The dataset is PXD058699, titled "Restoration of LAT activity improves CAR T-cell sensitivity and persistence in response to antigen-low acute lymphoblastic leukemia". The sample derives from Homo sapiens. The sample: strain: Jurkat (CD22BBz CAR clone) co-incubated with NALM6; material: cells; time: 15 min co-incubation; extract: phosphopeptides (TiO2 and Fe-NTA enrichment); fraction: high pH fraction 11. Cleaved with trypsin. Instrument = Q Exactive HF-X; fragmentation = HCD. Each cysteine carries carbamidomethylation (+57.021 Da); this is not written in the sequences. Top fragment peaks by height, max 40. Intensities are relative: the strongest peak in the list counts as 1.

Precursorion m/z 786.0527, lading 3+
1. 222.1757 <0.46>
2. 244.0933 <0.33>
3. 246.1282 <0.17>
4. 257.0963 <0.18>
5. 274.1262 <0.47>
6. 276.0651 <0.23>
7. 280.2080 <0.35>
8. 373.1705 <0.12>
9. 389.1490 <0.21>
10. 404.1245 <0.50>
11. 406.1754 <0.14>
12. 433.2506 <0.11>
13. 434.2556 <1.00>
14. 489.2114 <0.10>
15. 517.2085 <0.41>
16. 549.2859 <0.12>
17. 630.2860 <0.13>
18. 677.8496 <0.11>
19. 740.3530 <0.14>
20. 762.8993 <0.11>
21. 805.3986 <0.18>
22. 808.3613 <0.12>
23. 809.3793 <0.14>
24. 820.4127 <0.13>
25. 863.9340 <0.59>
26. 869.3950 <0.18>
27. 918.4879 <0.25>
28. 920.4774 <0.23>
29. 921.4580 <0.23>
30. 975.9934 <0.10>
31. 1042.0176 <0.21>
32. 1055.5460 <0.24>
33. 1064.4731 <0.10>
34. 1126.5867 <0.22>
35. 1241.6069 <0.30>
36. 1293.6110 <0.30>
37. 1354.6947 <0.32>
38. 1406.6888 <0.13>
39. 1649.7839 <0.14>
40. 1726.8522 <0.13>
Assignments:
mz,ion
222.1757,y2
244.0933,int. DQ
246.1282,a2
274.1262,b2
276.0651,int. CD
373.1705,int. SDAV
389.1490,b3
404.1245,int. CDQ
434.2556,y4
489.2114,a4
517.2085,b4
549.2859,y5
630.2860,b5
677.8496,y12++
762.8993,y14++
805.3986,y7
820.4127,y15++
863.9340,y16++
918.4879,y8
920.4774,y17++
975.9934,y18-NH3++
1042.0176,y19++
1055.5460,y9
1126.5867,y10
1241.6069,y11
1354.6947,y12
1726.8522,y16
First choice: ICDQISDAVLDAHLQQDPDAK[Label:2H(4)], probability 99%
Mods: a SILAC label on K21
Monoisotopic mass: 2355.1314 Da
Error: +2.0 ppm
Bond coverage: 15 of 20
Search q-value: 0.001
Protein's organism: Homo sapiens
Neutral mass: 2355.136 Da
Residues whose order the peaks leave open: I1-C2, A8-V9, P18-D19, A20-K21